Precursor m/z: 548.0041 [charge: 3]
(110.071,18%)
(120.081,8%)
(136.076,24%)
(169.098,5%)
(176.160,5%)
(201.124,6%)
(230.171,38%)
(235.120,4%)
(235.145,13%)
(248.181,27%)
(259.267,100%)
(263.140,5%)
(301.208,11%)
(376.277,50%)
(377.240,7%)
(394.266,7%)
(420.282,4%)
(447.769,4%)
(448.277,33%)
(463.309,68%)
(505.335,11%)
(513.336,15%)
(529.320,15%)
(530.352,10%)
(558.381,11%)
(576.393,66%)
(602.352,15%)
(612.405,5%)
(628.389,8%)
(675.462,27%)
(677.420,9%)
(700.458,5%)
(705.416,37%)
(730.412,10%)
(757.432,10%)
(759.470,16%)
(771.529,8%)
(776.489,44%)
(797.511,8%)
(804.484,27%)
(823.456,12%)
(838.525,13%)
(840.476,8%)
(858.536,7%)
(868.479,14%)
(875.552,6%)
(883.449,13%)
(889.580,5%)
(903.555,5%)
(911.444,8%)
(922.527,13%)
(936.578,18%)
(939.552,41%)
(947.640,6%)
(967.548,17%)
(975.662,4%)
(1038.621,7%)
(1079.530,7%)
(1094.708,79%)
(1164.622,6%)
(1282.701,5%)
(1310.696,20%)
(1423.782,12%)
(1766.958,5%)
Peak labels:
  120.08 imm(F)
  136.08 imm(Y)
  230.17 intact tag
  376.28 y1
  463.31 y2
  505.34 b2
  558.38 y3-H2O
  576.39 y3
  675.46 y4
  677.42 a4
  705.42 b4
  776.49 a5
  804.48 b5
  838.53 y5
  939.55 a6
  967.55 b6
Proposed peptide: FK[TMT6plex]AEVYVLSK[TMT6plex]
Probability correct: 0.99
Chemical formula: C73[13C]8H130N14[15N]2O19; Calculated monoisotopic mass: 1640.9907 Da; Mass error: -0.2 ppm; Share of listed intensity explained: 44%; Bond coverage: 7 of 9; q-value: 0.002; Protein: Elongation factor Tu (tuf, P33166); Location: 307-316; Neutral mass: 1640.990 Da; Residues the ladder does not order: F1-K2, A3-E4

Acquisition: Sample origin: Bacillus subtilis PY79. Sample conditions: strain: PY79; material: mature spores; extract: high pH reversed-phase peptide fraction; fraction: 6. The digesting enzyme was trypsin. Mass spectrometer: Orbitrap Fusion.